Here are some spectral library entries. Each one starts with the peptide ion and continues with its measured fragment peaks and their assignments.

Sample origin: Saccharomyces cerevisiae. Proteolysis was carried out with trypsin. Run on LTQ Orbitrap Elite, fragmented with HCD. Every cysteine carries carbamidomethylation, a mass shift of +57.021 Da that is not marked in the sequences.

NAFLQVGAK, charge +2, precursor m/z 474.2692
BEGIN PEAKS
(120.081,13) imm(F)
(120.240,3)
(129.103,5) y1-H2O
(140.100,4)
(141.066,6)
(143.489,3)
(152.719,3)
(158.092,40) a2
(160.530,3)
(161.556,3)
(177.331,3)
(186.087,31) b2
(191.118,5) internal AF-CO
(212.447,3)
(219.114,7) internal AF
(233.164,4)
(274.119,5)
(275.171,16) y3
(333.156,20) b3
(354.158,4)
(360.188,5)
(374.242,11) y4
(381.730,6) y7++
(413.663,3)
(414.093,3)
(422.241,9)
(429.884,4)
(457.243,14)
(465.264,5) parent-H2O++
(485.280,3)
(502.300,27) y5
(615.383,56) y6
(616.379,5)
(632.347,4)
(661.808,5)
(762.452,100) y7
(763.464,12)
(799.194,5)
(833.488,13) y8
(843.475,37)
(872.596,3)
END PEAKS
Certainty: very high, 99%

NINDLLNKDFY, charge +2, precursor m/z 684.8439
BEGIN PEAKS
(120.081,8) imm(F)
(121.981,2)
(136.076,5) imm(Y)
(150.193,2)
(164.714,2)
(167.056,3)
(182.082,8) y1
(200.139,35) a2
(221.084,17)
(225.043,9)
(228.134,12) b2
(239.094,13)
(263.103,2)
(264.363,2)
(271.015,2)
(287.593,2)
(295.104,7)
(299.061,13)
(329.151,4) y2
(341.020,7)
(343.011,2)
(343.164,6) internal IND
(351.554,2)
(355.070,52)
(356.069,9)
(359.029,31)
(429.088,100)
(446.635,2)
(448.763,2)
(457.207,7) b4
(489.058,6)
(490.051,2)
(513.884,2)
(520.775,6) b9++
(543.447,2)
(572.277,4) y4
(641.280,2)
(668.211,2)
(799.400,11) y6
(813.426,5)
(863.443,3)
(878.810,2)
(912.496,3) y7
(942.466,4)
(960.498,4)
(1027.529,6) y8
(1040.552,9) b9
(1082.712,3)
(1124.543,5) y9-NH3
(1125.599,3)
(1141.551,23) y9
(1187.632,5)
END PEAKS
Certainty: very high, 99%

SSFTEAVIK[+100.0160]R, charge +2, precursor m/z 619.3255
BEGIN PEAKS
(120.080,28) imm(F)
(133.614,4)
(149.769,4)
(171.637,4)
(175.072,7) b2
(175.120,5) y1
(191.948,4)
(199.181,4)
(219.937,4)
(226.120,8)
(228.642,5)
(235.111,4)
(240.466,4)
(248.100,4)
(249.125,10) internal FT
(304.131,25) b3-H2O
(322.140,8) b3
(330.370,5)
(339.203,5)
(361.239,5)
(403.233,20) y2
(405.179,12) b4-H2O
(423.191,15) b4
(506.283,100)
(516.315,53) y3
(523.294,12) y8-H2O++
(532.297,15) y8++
(534.225,13) b5-H2O
(552.237,8) b5
(573.009,4)
(575.151,5)
(596.793,7)
(601.324,10)
(610.323,22) parent-H2O++
(615.385,44) y4
(623.276,10) b6
(686.420,72) y5
(786.462,11)
(815.464,60) y6
(916.510,81) y7
(987.511,5)
(1011.557,23)
(1019.808,6)
(1063.593,15) y8
END PEAKS
Certainty: high, 90%

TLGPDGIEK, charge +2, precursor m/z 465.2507
BEGIN PEAKS
(136.869,2)
(141.340,2)
(154.329,2)
(163.349,2)
(177.101,2)
(187.144,67) a2
(215.139,19) b2
(217.739,2)
(251.257,2)
(262.129,10)
(295.358,2)
(329.674,5) y6++
(358.183,7) y7++
(362.028,3)
(414.728,5) y8++
(432.089,6)
(434.234,2)
(446.263,5) y4
(456.253,2) parent-H2O++
(543.948,2)
(585.371,12)
(591.101,2)
(607.173,2)
(616.240,2)
(629.685,2)
(658.341,12) y6
(713.619,2)
(715.362,100) y7
(719.607,2)
(727.398,5)
(763.228,3)
(828.450,5) y8
(851.740,2)
END PEAKS
Certainty: high, 95%